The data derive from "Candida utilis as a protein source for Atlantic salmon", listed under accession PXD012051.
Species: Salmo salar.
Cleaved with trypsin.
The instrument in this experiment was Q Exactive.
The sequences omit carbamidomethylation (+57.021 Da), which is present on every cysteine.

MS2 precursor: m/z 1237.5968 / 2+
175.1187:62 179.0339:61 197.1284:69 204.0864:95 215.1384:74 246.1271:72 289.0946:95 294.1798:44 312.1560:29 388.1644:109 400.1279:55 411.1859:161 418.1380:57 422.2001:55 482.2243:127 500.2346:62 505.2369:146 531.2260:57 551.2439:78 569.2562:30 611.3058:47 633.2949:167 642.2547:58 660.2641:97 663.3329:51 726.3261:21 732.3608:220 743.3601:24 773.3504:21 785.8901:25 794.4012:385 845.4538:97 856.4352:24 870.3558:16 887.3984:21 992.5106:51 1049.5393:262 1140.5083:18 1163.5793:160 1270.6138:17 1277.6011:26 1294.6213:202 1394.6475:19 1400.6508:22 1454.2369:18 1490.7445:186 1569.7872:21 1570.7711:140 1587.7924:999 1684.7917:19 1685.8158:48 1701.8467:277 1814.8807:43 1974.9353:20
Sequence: EIEGACINPPVMNGFIVQSNER [high, 99%]
PTMs: only the fixed ones
Calculated mass: 2473.1730 Da
Explained intensity: 83%
Backbone bonds with an ion: 14 of 21
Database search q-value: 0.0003
Observed mass: 2473.179 Da
Peak annotations:
175.1187 → y1+
197.1284 → int(PV)
215.1384 → a2+
289.0946 → int(GAC)
294.1798 → int(PPV)
388.1644 → int(CIN)
411.1859 → b4-H2O+
418.1380 → int(EGAC)
482.2243 → b5-H2O+
500.2346 → b5+
505.2369 → y4+
633.2949 → y5+
642.2547 → b6-H2O+
660.2641 → b6+
732.3608 → y6+
773.3504 → b7+
785.8901 → y14-NH3++
794.4012 → y14++
845.4538 → y7+
887.3984 → b8+
992.5106 → y8+
1049.5393 → y9+
1163.5793 → y10+
1277.6011 → y11-NH3+
1294.6213 → y11+
1490.7445 → y13+
1569.7872 → y14-H2O+
1570.7711 → y14-NH3+
1587.7924 → y14+
1701.8467 → y15+
1974.9353 → y17+